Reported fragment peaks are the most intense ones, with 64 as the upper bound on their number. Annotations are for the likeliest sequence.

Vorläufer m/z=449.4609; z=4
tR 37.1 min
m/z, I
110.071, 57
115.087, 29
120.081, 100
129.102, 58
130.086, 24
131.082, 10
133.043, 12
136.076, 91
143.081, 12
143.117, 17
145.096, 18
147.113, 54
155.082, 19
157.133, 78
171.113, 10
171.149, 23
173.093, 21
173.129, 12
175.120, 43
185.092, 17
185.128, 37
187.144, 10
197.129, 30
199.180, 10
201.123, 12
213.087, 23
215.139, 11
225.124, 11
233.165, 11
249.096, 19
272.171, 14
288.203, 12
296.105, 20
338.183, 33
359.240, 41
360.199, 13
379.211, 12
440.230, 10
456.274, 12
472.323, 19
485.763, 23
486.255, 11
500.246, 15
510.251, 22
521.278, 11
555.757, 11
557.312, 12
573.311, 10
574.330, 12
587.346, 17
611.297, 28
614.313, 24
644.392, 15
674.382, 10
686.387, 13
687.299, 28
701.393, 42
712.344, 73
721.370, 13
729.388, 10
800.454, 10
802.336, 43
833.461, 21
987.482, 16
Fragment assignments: none
Assignment: no peptide assigned
Measured neutral mass: 1793.814 Da

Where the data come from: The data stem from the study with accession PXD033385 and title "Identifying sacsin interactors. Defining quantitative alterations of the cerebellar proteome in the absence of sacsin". The study covers Homo sapiens and Mus musculus. Experimental condition: strain: C57BL/6; material: cerebellum; genotype: Sacs knockout; extract: whole tissue lysate (8 M urea); method: Orbitrap Exploris 480. The peptides result from digestion with trypsin. The fragmentation method was HCD.